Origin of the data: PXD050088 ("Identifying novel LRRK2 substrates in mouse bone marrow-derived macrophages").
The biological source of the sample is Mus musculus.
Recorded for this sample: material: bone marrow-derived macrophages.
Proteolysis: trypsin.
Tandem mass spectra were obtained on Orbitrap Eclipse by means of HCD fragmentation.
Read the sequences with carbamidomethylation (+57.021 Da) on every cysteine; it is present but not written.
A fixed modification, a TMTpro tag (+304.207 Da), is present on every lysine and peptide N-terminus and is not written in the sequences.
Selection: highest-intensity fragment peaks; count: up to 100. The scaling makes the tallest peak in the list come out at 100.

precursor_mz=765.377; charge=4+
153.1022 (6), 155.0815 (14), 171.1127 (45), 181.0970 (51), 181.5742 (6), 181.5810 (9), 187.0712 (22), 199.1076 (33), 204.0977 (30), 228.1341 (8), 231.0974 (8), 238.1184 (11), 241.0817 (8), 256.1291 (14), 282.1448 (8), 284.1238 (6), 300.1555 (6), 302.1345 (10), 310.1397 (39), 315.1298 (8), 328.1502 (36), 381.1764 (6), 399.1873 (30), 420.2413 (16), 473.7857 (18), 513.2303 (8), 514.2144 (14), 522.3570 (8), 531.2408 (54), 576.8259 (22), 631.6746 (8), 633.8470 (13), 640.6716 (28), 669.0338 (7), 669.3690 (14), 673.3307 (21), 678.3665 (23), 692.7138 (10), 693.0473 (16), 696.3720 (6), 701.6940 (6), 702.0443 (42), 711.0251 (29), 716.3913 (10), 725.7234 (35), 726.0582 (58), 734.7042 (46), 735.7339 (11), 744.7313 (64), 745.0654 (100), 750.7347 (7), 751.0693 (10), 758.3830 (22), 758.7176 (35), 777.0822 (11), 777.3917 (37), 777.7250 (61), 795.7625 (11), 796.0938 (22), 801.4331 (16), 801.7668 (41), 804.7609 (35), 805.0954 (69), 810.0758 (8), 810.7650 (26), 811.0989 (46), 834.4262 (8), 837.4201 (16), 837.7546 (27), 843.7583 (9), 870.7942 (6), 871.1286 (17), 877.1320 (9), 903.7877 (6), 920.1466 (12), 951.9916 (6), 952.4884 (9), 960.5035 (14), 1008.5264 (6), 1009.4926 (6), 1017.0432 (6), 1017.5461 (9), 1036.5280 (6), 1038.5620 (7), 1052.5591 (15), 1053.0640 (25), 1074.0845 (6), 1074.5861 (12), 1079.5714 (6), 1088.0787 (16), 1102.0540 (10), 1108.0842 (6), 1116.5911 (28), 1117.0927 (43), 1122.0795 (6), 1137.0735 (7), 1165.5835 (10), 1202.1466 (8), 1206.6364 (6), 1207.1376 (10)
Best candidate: DS(+79.97)VALRHSNPRAEAELAAGPTPTEAN
Reliability: favoured, 65%
Alternatives: DSVALRHS(+79.97)NPRAEAELAAGPTPTEAN (outside chance, 25%)
Organism: Mus musculus
Identified fragments for the leading candidate:
| m/z | ion |
|---|---|
| 204.10 | y2+ |
| 531.24 | y5+ |
| 420.24 | b1+ |
| 1009.49 | b15++ |
| 673.33 | b15+++ |
| 711.03 | b16+++ |
| 734.70 | b17+++ |
| 1137.07 | b18++ |
| 758.38 | b18+++ |
| 1165.58 | b19++ |
| 777.39 | b19+++ |
| 187.07 | y2-NH3+ |
| 315.13 | y3-H2O+ |
| 513.23 | y5-H2O+ |
| 514.21 | y5-NH3+ |
| 1008.53 | b6-H2O+ |
| 576.83 | b8-H3PO4++ |
| 633.85 | b9-H3PO4++ |
| 960.50 | b15-H3PO4++ |
| 1017.04 | b16-H3PO4++ |
| 1052.56 | b17-H3PO4++ |
| 1088.08 | b18-H3PO4++ |
| 1116.59 | b19-H3PO4++ |
| 238.12 | int. GPT-H2O |
| 256.13 | int. GPT |
| 282.14 | int. TPT-H2O |
| 284.12 | int. TEA-H2O |
| 300.16 | int. TPT |
| 302.13 | int. TEA |
| 310.14 | int. PTE-H2O |
| 328.15 | int. PTE |
| 399.19 | int. PTEA |
| 758.72 | b18+++ iso1 |
| 777.73 | b19+++ iso1 |
| 1017.55 | b16-H3PO4++ iso1 |
| 1053.06 | b17-H3PO4++ iso1 |
| 1117.09 | b19-H3PO4++ iso1 |